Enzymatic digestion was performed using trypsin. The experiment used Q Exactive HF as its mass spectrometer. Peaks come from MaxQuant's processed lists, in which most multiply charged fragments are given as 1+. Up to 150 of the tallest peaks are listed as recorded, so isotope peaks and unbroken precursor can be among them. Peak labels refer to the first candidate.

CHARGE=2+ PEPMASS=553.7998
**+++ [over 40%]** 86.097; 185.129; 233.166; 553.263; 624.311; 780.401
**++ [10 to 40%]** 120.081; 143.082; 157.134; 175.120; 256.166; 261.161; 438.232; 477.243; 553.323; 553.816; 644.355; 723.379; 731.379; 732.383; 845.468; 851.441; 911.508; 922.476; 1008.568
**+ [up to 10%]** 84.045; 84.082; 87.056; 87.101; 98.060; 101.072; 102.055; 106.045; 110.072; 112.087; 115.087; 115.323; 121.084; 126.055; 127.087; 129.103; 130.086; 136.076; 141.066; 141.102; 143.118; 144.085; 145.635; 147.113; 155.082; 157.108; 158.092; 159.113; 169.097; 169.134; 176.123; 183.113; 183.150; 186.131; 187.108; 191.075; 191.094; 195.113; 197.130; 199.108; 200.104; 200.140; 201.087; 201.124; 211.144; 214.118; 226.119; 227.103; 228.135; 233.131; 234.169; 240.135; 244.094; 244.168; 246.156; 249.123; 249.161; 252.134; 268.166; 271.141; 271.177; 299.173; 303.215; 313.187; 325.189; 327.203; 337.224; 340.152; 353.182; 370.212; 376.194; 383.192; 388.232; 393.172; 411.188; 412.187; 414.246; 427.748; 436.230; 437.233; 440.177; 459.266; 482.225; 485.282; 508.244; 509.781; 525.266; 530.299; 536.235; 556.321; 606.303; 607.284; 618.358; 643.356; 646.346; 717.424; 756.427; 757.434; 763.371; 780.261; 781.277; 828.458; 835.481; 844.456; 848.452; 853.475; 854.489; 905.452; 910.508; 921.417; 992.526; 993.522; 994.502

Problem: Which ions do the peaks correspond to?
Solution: 86.10 [imm(L/I)], 87.06 [imm(N)], 87.10 [imm(L/I)+i], 112.09 [imm(R-17)], 115.09 [int(AA-28)], 120.08 [imm(F)], 121.08 [imm(F)+i], 143.08 [int(AA)], 144.09 [int(AA)+i], 157.11 [y1-18], 157.13 [a2], 158.09 [y1-17], 175.12 [y1], 176.12 [y1+i], 185.13 [b2], 186.13 [b2+i], 200.10 [int(AAG)], 214.12 [int(AAA)], 228.14 [int(AGV)], 249.12 [int(FT)], 256.17 [b3], 271.14 [int(AAAG)], 299.17 [int(AAGV)], 327.20 [b4], 376.19 [y3], 477.24 [y4], 606.30 [y5-18], 607.28 [y5-17], 624.31 [y5], 723.38 [y6], 763.37 [y7-17], 780.40 [y7], 851.44 [y8], 905.45 [y9-17], 922.48 [y9], 993.52 [y10]

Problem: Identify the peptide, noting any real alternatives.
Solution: LAAAGVFTSNR
Confidence in the match: 0.99